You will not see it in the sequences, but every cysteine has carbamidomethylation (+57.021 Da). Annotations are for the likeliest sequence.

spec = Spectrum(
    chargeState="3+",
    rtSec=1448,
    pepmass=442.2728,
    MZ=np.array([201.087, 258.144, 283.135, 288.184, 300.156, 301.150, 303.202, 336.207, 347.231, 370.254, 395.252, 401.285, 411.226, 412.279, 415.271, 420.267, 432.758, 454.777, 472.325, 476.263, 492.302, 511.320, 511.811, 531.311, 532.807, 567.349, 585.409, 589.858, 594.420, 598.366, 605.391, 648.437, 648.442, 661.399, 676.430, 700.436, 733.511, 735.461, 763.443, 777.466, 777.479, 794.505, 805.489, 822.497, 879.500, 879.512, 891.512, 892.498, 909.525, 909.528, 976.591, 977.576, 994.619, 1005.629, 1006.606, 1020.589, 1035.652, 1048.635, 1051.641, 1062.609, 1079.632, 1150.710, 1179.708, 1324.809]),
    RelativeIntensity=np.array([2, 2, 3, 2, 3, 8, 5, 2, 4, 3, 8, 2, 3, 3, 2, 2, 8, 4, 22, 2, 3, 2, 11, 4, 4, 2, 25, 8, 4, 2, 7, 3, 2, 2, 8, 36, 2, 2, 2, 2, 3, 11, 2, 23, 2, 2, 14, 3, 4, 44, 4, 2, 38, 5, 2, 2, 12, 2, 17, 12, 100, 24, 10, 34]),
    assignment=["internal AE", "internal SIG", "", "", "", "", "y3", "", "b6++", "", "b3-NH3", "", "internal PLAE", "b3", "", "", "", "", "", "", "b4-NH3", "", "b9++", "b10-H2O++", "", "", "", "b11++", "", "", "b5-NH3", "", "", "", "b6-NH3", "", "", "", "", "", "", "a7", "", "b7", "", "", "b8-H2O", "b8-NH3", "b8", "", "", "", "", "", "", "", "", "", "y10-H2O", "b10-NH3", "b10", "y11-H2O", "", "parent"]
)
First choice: RVRPLAESIGVK 0.99
Mass error: -1.6 ppm; Share of listed intensity explained: 52%; Organism: Caulobacter vibrioides; Measured neutral mass: 1323.797 Da; Residues whose order the peaks leave open: R1-R3, P4-A6

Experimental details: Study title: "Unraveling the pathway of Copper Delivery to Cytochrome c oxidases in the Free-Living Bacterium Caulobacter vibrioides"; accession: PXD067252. The biological source of the sample is Caulobacter vibrioides NA1000. Proteins were proteolysed with trypsin. The mass spectrometer was timsTOF Pro.